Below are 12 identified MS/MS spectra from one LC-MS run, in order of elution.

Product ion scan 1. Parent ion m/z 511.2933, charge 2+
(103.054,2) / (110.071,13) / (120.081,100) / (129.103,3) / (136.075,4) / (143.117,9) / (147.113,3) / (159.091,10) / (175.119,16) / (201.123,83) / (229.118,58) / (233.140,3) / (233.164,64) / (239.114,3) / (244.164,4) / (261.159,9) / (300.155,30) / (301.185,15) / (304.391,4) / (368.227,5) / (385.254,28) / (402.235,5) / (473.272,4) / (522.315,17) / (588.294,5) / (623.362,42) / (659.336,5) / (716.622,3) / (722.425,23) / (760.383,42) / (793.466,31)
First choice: DLAVTHPIR
Conf.: 0.99
Annotated peaks:
(103.054,2) ? / (110.071,13) immonium H / (120.081,100) ? / (129.103,3) ? / (136.075,4) ? / (143.117,9) ? / (147.113,3) ? / (159.091,10) ? / (175.119,16) y1 / (201.123,83) a2 / (229.118,58) b2 / (233.140,3) ? / (233.164,64) ? / (239.114,3) int TH / (244.164,4) ? / (261.159,9) ? / (300.155,30) b3 / (301.185,15) ? / (304.391,4) ? / (368.227,5) y3-NH3 / (385.254,28) y3 / (402.235,5) ? / (473.272,4) ? / (522.315,17) y4 / (588.294,5) ? / (623.362,42) y5 / (659.336,5) ? / (716.622,3) ? / (722.425,23) y6 / (760.383,42) ? / (793.466,31) y7

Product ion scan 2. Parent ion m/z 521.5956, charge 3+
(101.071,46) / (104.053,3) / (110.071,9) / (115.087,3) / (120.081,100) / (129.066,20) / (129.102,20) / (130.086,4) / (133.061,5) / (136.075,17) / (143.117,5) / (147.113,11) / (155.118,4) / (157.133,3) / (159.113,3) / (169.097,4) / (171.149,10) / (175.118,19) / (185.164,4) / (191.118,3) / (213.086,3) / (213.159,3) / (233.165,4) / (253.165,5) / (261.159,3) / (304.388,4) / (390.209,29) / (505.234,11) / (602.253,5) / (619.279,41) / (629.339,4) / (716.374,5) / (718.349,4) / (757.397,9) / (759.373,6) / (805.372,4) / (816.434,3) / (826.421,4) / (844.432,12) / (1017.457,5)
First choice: GAFLRPDSVNDTNR isolated at M+1
Conf.: 0.99
Annotated peaks:
(101.071,46) a2 / (104.053,3) ? / (110.071,9) ? / (115.087,3) ? / (120.081,100) immonium F / (129.066,20) b2 / (129.102,20) ? / (130.086,4) ? / (133.061,5) ? / (136.075,17) ? / (143.117,5) ? / (147.113,11) ? / (155.118,4) ? / (157.133,3) ? / (159.113,3) ? / (169.097,4) ? / (171.149,10) ? / (175.118,19) y1 / (185.164,4) ? / (191.118,3) ? / (213.086,3) int PD / (213.159,3) ? / (233.165,4) int FL-CO / (253.165,5) ? / (261.159,3) int FL / (304.388,4) ? / (390.209,29) y3 / (505.234,11) y4 / (602.253,5) y5-NH3 / (619.279,41) y5 / (629.339,4) ? / (716.374,5) ? / (718.349,4) y6 / (757.397,9) b7 / (759.373,6) ? / (805.372,4) y7 / (816.434,3) a8 / (826.421,4) b8-H2O / (844.432,12) b8 / (1017.457,5) y9

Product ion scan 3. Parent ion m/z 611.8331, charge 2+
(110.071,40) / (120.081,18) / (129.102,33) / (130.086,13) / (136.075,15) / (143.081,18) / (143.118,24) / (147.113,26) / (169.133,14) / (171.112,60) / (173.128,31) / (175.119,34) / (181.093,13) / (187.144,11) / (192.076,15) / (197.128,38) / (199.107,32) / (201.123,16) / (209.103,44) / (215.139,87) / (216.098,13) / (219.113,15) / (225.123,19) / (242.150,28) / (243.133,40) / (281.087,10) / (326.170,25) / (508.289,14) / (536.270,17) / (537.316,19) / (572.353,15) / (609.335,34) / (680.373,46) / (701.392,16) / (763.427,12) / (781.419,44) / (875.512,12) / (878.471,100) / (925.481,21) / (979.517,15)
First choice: ELTPTATAYVR isolated at M+1
Conf.: 0.90
Annotated peaks:
(110.071,40) ? / (120.081,18) ? / (129.102,33) ? / (130.086,13) ? / (136.075,15) immonium Y / (143.081,18) ? / (143.118,24) ? / (147.113,26) ? / (169.133,14) ? / (171.112,60) int TP-CO / (173.128,31) ? / (175.119,34) y1 / (181.093,13) ? / (187.144,11) ? / (192.076,15) ? / (197.128,38) ? / (199.107,32) int TP / (201.123,16) ? / (209.103,44) ? / (215.139,87) a2 / (216.098,13) ? / (219.113,15) ? / (225.123,19) b2-H2O / (242.150,28) ? / (243.133,40) b2 / (281.087,10) ? / (326.170,25) b3-H2O / (508.289,14) y4 / (536.270,17) ? / (537.316,19) ? / (572.353,15) ? / (609.335,34) y5 / (680.373,46) y6 / (701.392,16) ? / (763.427,12) ? / (781.419,44) y7 / (875.512,12) ? / (878.471,100) y8 / (925.481,21) ? / (979.517,15) y9

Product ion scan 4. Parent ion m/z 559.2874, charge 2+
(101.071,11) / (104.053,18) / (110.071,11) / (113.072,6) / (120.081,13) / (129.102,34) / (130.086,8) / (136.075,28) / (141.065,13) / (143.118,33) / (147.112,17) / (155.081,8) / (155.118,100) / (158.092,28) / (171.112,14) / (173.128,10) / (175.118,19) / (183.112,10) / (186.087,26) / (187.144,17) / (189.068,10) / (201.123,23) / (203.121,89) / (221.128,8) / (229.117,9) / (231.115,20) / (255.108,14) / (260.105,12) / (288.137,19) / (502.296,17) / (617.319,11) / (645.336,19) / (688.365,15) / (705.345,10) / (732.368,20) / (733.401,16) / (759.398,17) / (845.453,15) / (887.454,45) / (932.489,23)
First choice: VMGAAADGNALK
Conf.: 0.99
Annotated peaks:
(101.071,11) ? / (104.053,18) immonium M / (110.071,11) ? / (113.072,6) ? / (120.081,13) ? / (129.102,34) y1-H2O / (130.086,8) y1-NH3 / (136.075,28) ? / (141.065,13) ? / (143.118,33) ? / (147.112,17) y1 / (155.081,8) ? / (155.118,100) ? / (158.092,28) ? / (171.112,14) ? / (173.128,10) ? / (175.118,19) ? / (183.112,10) ? / (186.087,26) ? / (187.144,17) ? / (189.068,10) ? / (201.123,23) ? / (203.121,89) a2 / (221.128,8) ? / (229.117,9) ? / (231.115,20) b2 / (255.108,14) ? / (260.105,12) int MGA / (288.137,19) b3 / (502.296,17) y5 / (617.319,11) y6 / (645.336,19) ? / (688.365,15) y7 / (705.345,10) ? / (732.368,20) ? / (733.401,16) ? / (759.398,17) y8 / (845.453,15) ? / (887.454,45) y10 / (932.489,23) ?

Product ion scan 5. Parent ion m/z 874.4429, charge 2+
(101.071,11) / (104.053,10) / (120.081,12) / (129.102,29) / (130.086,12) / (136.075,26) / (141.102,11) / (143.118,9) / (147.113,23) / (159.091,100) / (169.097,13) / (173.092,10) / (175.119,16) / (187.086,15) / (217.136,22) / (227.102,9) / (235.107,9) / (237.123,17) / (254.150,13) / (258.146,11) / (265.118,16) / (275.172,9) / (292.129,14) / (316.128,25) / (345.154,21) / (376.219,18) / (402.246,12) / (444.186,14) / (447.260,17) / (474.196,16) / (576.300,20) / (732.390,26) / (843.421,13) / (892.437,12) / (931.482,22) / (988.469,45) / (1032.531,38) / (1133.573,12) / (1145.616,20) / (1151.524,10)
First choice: SAWEQLTAQGVEATQK isolated at M+1
Conf.: 0.99
Annotated peaks:
(101.071,11) immonium Q / (104.053,10) ? / (120.081,12) ? / (129.102,29) y1-H2O / (130.086,12) y1-NH3 / (136.075,26) ? / (141.102,11) ? / (143.118,9) ? / (147.113,23) y1 / (159.091,100) immonium W / (169.097,13) ? / (173.092,10) int TA / (175.119,16) ? / (187.086,15) ? / (217.136,22) ? / (227.102,9) ? / (235.107,9) ? / (237.123,17) ? / (254.150,13) ? / (258.146,11) y2-NH3 / (265.118,16) ? / (275.172,9) y2 / (292.129,14) ? / (316.128,25) int WE / (345.154,21) b3 / (376.219,18) y3 / (402.246,12) ? / (444.186,14) int WEQ / (447.260,17) y4 / (474.196,16) b4 / (576.300,20) y5 / (732.390,26) y7 / (843.421,13) y8-NH3 / (892.437,12) ? / (931.482,22) y9 / (988.469,45) ? / (1032.531,38) y10 / (1133.573,12) ? / (1145.616,20) y11 / (1151.524,10) ?

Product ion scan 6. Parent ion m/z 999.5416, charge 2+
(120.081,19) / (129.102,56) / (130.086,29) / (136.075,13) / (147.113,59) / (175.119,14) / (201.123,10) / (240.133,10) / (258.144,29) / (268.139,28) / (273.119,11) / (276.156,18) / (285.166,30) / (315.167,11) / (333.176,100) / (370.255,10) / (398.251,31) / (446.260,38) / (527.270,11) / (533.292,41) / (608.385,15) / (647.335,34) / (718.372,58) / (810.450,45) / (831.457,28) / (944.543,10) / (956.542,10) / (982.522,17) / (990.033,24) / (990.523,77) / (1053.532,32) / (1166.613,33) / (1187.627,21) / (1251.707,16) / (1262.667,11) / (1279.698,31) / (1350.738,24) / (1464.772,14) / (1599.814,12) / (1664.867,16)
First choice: QRIPLSDNEIIASNLGEK isolated at M+1
Conf.: 0.98
Annotated peaks:
(120.081,19) ? / (129.102,56) y1-H2O / (130.086,29) y1-NH3 / (136.075,13) ? / (147.113,59) y1 / (175.119,14) ? / (201.123,10) int LS / (240.133,10) ? / (258.144,29) y2-H2O / (268.139,28) b2-NH3 / (273.119,11) int ASN / (276.156,18) y2 / (285.166,30) b2 / (315.167,11) y3-H2O / (333.176,100) y3 / (370.255,10) a3 / (398.251,31) b3 / (446.260,38) y4 / (527.270,11) b9²⁺ / (533.292,41) ? / (608.385,15) b5 / (647.335,34) y6 / (718.372,58) y7 / (810.450,45) b7 / (831.457,28) y8 / (944.543,10) y9 / (956.542,10) ? / (982.522,17) ? / (990.033,24) precursor-H2O²⁺ / (990.523,77) precursor-NH3²⁺ / (1053.532,32) b9 / (1166.613,33) b10 / (1187.627,21) y11 / (1251.707,16) a11 / (1262.667,11) b11-NH3 / (1279.698,31) b11 / (1350.738,24) b12 / (1464.772,14) ? / (1599.814,12) y15 / (1664.867,16) ?

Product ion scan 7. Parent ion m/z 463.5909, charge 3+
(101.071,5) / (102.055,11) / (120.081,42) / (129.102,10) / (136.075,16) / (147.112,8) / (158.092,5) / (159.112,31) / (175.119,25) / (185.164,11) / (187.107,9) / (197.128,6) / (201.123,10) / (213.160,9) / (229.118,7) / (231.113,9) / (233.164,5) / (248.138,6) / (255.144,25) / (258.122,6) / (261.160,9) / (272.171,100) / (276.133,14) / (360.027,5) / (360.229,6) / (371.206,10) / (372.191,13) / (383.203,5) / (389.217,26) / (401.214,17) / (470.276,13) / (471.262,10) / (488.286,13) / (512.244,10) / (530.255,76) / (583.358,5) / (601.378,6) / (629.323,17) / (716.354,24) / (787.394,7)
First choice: QFLVLASVEEPR isolated at M+1
Conf.: 0.99
Annotated peaks:
(101.071,5) a1 / (102.055,11) immonium E / (120.081,42) immonium F / (129.102,10) ? / (136.075,16) ? / (147.112,8) ? / (158.092,5) y1-NH3 / (159.112,31) int SV-CO / (175.119,25) y1 / (185.164,11) int LV-CO / (187.107,9) int SV / (197.128,6) ? / (201.123,10) int VE-CO / (213.160,9) int LV / (229.118,7) int VE / (231.113,9) ? / (233.164,5) int FL-CO / (248.138,6) a2 / (255.144,25) y2-NH3 / (258.122,6) b2-H2O / (261.160,9) int FL / (272.171,100) y2 / (276.133,14) b2 / (360.027,5) ? / (360.229,6) int FLV / (371.206,10) b3-H2O / (372.191,13) b3-NH3 / (383.203,5) y3-H2O / (389.217,26) b3 / (401.214,17) y3 / (470.276,13) b4-H2O / (471.262,10) b4-NH3 / (488.286,13) b4 / (512.244,10) y4-H2O / (530.255,76) y4 / (583.358,5) b5-H2O / (601.378,6) ? / (629.323,17) y5 / (716.354,24) y6 / (787.394,7) y7

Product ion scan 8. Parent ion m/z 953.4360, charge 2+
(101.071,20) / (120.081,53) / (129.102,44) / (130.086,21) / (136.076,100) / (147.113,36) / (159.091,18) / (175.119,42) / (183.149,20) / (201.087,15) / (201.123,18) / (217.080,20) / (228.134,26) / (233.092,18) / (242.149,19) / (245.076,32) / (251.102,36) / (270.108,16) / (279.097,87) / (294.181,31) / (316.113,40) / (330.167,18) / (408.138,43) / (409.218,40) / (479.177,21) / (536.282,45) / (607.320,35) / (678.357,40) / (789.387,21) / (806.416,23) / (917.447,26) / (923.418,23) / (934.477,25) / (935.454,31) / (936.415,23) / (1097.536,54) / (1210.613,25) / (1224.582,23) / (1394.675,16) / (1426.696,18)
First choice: YDEASELYQQAANQFK isolated at M+1
Conf.: 0.99
Annotated peaks:
(101.071,20) immonium Q / (120.081,53) immonium F / (129.102,44) y1-H2O / (130.086,21) y1-NH3 / (136.076,100) immonium Y / (147.113,36) y1 / (159.091,18) ? / (175.119,42) ? / (183.149,20) ? / (201.087,15) int EA / (201.123,18) ? / (217.080,20) int SE / (228.134,26) ? / (233.092,18) ? / (242.149,19) ? / (245.076,32) int DE / (251.102,36) a2 / (270.108,16) ? / (279.097,87) b2 / (294.181,31) y2 / (316.113,40) int DEA / (330.167,18) int SEL / (408.138,43) b3 / (409.218,40) ? / (479.177,21) b4 / (536.282,45) y4 / (607.320,35) y5 / (678.357,40) y6 / (789.387,21) y7-NH3 / (806.416,23) y7 / (917.447,26) y8-NH3 / (923.418,23) ? / (934.477,25) y8 / (935.454,31) ? / (936.415,23) ? / (1097.536,54) y9 / (1210.613,25) y10 / (1224.582,23) ? / (1394.675,16) ? / (1426.696,18) y12

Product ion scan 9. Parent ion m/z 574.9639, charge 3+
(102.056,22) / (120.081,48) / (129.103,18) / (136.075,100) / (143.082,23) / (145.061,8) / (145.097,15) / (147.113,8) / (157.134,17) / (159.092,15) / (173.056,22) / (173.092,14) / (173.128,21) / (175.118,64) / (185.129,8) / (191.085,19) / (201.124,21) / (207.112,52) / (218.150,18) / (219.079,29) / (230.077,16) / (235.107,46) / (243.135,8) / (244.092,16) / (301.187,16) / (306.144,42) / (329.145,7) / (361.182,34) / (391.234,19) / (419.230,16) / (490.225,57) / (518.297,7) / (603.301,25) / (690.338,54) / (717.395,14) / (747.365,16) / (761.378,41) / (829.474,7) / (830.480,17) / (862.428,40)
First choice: YAAIVNDLTASIEADR isolated at M+1
Conf.: 0.99
Annotated peaks:
(102.056,22) immonium E / (120.081,48) ? / (129.103,18) ? / (136.075,100) immonium Y / (143.082,23) int AA / (145.061,8) ? / (145.097,15) int TA-CO / (147.113,8) ? / (157.134,17) int AI-CO / (159.092,15) ? / (173.056,22) ? / (173.092,14) int TA / (173.128,21) int SI-CO / (175.118,64) y1 / (185.129,8) int AI / (191.085,19) ? / (201.124,21) int SI / (207.112,52) a2 / (218.150,18) ? / (219.079,29) ? / (230.077,16) int ND / (235.107,46) b2 / (243.135,8) int IE / (244.092,16) ? / (301.187,16) ? / (306.144,42) b3 / (329.145,7) int VND / (361.182,34) y3 / (391.234,19) a4 / (419.230,16) b4 / (490.225,57) y4 / (518.297,7) b5 / (603.301,25) ? / (690.338,54) y6 / (717.395,14) ? / (747.365,16) b7 / (761.378,41) y7 / (829.474,7) ? / (830.480,17) ? / (862.428,40) y8

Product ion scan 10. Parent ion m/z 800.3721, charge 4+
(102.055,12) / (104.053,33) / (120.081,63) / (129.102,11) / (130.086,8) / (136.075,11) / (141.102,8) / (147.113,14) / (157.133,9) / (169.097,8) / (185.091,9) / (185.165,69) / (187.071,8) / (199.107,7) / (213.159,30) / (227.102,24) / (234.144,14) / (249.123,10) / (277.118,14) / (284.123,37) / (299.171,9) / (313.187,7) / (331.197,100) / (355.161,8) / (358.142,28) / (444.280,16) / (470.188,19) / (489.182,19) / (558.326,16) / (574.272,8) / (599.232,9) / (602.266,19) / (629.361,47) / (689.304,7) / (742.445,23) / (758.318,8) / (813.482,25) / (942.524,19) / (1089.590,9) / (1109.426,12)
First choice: LVPEMMLSSMSDPADADESTFEALANLPSK isolated at M+2
Conf.: 0.90
Annotated peaks:
(102.055,12) immonium E / (104.053,33) immonium M / (120.081,63) immonium F / (129.102,11) y1-H2O / (130.086,8) y1-NH3 / (136.075,11) ? / (141.102,8) int PA-CO / (147.113,14) y1 / (157.133,9) ? / (169.097,8) int PA / (185.091,9) int PS / (185.165,69) a2 / (187.071,8) int AD / (199.107,7) int PE-CO / (213.159,30) b2 / (227.102,24) int PE / (234.144,14) y2 / (249.123,10) int TF / (277.118,14) int FE / (284.123,37) int DPA / (299.171,9) int LAN / (313.187,7) y3-H2O / (331.197,100) y3 / (355.161,8) int PADA / (358.142,28) int PEM / (444.280,16) y4 / (470.188,19) int PADAD / (489.182,19) int PEMM / (558.326,16) y5 / (574.272,8) ? / (599.232,9) int PADADE / (602.266,19) int PEMML / (629.361,47) y6 / (689.304,7) ? / (742.445,23) y7 / (758.318,8) ? / (813.482,25) y8 / (942.524,19) y9 / (1089.590,9) y10 / (1109.426,12) ?

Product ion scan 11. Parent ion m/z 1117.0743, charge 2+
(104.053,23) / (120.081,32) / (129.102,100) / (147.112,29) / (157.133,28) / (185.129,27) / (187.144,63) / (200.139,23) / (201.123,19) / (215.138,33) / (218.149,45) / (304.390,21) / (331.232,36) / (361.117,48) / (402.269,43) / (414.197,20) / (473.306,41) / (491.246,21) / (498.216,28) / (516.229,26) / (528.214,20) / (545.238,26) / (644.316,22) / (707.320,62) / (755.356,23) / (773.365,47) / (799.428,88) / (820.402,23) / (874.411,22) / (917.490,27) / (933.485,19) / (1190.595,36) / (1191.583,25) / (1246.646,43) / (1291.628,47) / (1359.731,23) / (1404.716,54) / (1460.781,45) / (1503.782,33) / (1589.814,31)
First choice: AIMNDLAVLTGAELISEETGGK isolated at M+1
Conf.: 0.99
Annotated peaks:
(104.053,23) immonium M / (120.081,32) ? / (129.102,100) y1-H2O / (147.112,29) y1 / (157.133,28) a2 / (185.129,27) b2 / (187.144,63) ? / (200.139,23) ? / (201.123,19) ? / (215.138,33) ? / (218.149,45) ? / (304.390,21) ? / (331.232,36) ? / (361.117,48) int MND / (402.269,43) ? / (414.197,20) int NDLA / (473.306,41) ? / (491.246,21) y5 / (498.216,28) ? / (516.229,26) ? / (528.214,20) b5-NH3 / (545.238,26) b5 / (644.316,22) ? / (707.320,62) y7 / (755.356,23) ? / (773.365,47) ? / (799.428,88) ? / (820.402,23) y8 / (874.411,22) ? / (917.490,27) ? / (933.485,19) y9 / (1190.595,36) y12 / (1191.583,25) ? / (1246.646,43) ? / (1291.628,47) y13 / (1359.731,23) ? / (1404.716,54) y14 / (1460.781,45) ? / (1503.782,33) y15 / (1589.814,31) ?

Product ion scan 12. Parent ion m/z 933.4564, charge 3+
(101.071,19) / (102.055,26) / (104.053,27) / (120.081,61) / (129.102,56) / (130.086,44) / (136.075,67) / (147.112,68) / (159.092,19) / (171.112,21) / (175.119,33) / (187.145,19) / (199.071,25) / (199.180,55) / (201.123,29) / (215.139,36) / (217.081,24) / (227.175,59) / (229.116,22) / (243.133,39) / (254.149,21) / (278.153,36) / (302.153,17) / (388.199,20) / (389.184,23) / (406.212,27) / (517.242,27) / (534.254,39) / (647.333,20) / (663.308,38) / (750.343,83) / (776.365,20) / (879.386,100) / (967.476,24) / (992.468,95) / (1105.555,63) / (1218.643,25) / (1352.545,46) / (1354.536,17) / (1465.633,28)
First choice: ITGMMLEMDNSELLILLESEQQMK isolated at M+2
Conf.: 0.99
Annotated peaks:
(101.071,19) immonium Q / (102.055,26) immonium E / (104.053,27) immonium M / (120.081,61) ? / (129.102,56) y1-H2O / (130.086,44) y1-NH3 / (136.075,67) ? / (147.112,68) y1 / (159.092,19) ? / (171.112,21) ? / (175.119,33) ? / (187.145,19) a2 / (199.071,25) int SE-H2O / (199.180,55) int LL-CO / (201.123,29) ? / (215.139,36) b2 / (217.081,24) int SE / (227.175,59) int LL / (229.116,22) ? / (243.133,39) int LE / (254.149,21) b3-H2O / (278.153,36) y2 / (302.153,17) ? / (388.199,20) y3-H2O / (389.184,23) y3-NH3 / (406.212,27) y3 / (517.242,27) y4-NH3 / (534.254,39) ? / (647.333,20) ? / (663.308,38) y5 / (750.343,83) y6 / (776.365,20) b7 / (879.386,100) y7 / (967.476,24) ? / (992.468,95) y8 / (1105.555,63) y9 / (1218.643,25) y10 / (1352.545,46) b12 / (1354.536,17) ? / (1465.633,28) b13

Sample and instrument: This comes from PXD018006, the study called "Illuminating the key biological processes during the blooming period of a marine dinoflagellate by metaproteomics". The biological material was derived from Prorocentrum donghaiense. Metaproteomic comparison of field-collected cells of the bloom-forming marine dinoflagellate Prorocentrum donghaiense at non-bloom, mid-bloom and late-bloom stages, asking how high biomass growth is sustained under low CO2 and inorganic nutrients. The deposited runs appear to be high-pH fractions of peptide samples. Experimental condition: material: cells (field phytoplankton); setting: coastal sea, dinoflagellate bloom area; extract: tryptic peptides, high-pH reversed-phase fraction. The protease used was trypsin. Acquisition details: instrument Q Exactive HF, fragmentation HCD.